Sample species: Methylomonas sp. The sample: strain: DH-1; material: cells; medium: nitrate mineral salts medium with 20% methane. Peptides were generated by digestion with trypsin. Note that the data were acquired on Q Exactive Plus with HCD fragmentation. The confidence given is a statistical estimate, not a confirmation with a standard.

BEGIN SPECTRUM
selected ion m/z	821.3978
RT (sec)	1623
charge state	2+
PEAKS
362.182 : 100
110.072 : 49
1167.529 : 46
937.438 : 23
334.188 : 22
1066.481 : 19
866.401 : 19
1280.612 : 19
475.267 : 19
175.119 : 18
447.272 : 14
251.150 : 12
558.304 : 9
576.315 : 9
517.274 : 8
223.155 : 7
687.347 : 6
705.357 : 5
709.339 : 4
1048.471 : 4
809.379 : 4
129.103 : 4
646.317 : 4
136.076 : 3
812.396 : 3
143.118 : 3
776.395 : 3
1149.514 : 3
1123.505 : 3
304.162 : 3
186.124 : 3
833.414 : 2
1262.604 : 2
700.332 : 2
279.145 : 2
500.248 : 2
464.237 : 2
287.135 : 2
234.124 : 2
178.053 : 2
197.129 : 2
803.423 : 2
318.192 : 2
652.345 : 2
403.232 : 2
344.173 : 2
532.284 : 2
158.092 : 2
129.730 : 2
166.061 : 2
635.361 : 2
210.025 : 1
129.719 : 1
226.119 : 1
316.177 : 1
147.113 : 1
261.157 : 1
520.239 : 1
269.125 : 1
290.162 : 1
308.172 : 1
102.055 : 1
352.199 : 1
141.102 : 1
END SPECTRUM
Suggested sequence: [Gln->pyro-Glu]-QIHLTEAGYENVER, probability 0.99
Calculated monoisotopic mass: 1640.7794 Da; Share of listed intensity explained: 91%; Cleavages seen: 12 of 13; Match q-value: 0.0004; Order not fixed by the main ion series: Q1-I2
Assignments: b3 (362.18), H immonium (110.07), y10 (1167.53), y8 (937.44), a3 (334.19), y9 (1066.48), y7 (866.40), y11 (1280.61), b4 (475.27), y1 (175.12), a4 (447.27), int. IH (251.15), b5-H2O (558.30), b5 (576.32), y4 (517.27), int. IH-CO (223.16), b6-H2O (687.35), b6 (705.36), y12++ (709.34), y9-H2O (1048.47), y6 (809.38), y5 (646.32), Y immonium (136.08), parent-H2O++ (812.40), b7 (776.40), y10-H2O (1149.51), y2 (304.16), b8 (833.41), y11-H2O (1262.60), y12-H2O++ (700.33), y4-NH3 (500.25), y2-NH3 (287.14), a2 (197.13), y3 (403.23), b3-H2O (344.17), y1-NH3 (158.09), E immonium (102.06), int. HLT (352.20)